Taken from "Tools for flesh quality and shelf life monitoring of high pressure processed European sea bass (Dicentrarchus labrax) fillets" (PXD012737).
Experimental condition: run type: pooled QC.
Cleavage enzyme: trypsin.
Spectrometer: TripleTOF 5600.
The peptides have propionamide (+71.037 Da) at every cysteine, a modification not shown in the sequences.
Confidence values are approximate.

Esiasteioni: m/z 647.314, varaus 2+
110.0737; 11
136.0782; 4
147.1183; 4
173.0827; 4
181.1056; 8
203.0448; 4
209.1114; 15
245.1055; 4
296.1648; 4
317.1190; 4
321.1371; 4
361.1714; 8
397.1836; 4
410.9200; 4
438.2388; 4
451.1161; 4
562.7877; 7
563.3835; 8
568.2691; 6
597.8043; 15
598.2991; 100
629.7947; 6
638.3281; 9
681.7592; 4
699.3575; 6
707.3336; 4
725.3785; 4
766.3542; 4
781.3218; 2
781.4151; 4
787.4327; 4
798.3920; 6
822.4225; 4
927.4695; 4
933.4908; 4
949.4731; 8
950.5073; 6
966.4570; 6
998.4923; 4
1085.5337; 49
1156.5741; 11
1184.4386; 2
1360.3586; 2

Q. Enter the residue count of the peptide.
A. Residue count: 12.

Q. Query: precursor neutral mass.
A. The expression (m/z − 1.00728) × 2 evaluates to 1292.613 Da.

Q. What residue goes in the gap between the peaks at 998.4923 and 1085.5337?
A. The observed gap, 87.0414, agrees with the residue mass of serine (S), 87.0320.

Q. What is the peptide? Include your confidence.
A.
- HASTVQTMAGYK [confident, 99%]

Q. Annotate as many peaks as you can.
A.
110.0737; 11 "immonium H"
136.0782; 4 "immonium Y"
147.1183; 4 "?"
173.0827; 4 "?"
181.1056; 8 "a_2"
203.0448; 4 "?"
209.1114; 15 "?"
245.1055; 4 "?"
296.1648; 4 "?"
317.1190; 4 "?"
321.1371; 4 "?"
361.1714; 8 "?"
397.1836; 4 "b_4"
410.9200; 4 "?"
438.2388; 4 "y_4"
451.1161; 4 "?"
562.7877; 7 "?"
563.3835; 8 "?"
568.2691; 6 "?"
597.8043; 15 "?"
598.2991; 100 "?"
629.7947; 6 "?"
638.3281; 9 "?"
681.7592; 4 "?"
699.3575; 6 "?"
707.3336; 4 "b_7-18"
725.3785; 4 "?"
766.3542; 4 "?"
781.3218; 2 "?"
781.4151; 4 "?"
787.4327; 4 "?"
798.3920; 6 "y_7"
822.4225; 4 "?"
927.4695; 4 "?"
933.4908; 4 "?"
949.4731; 8 "?"
950.5073; 6 "?"
966.4570; 6 "b_10-18"
998.4923; 4 "y_9"
1085.5337; 49 "y_10"
1156.5741; 11 "y_11"
1184.4386; 2 "?"
1360.3586; 2 "?"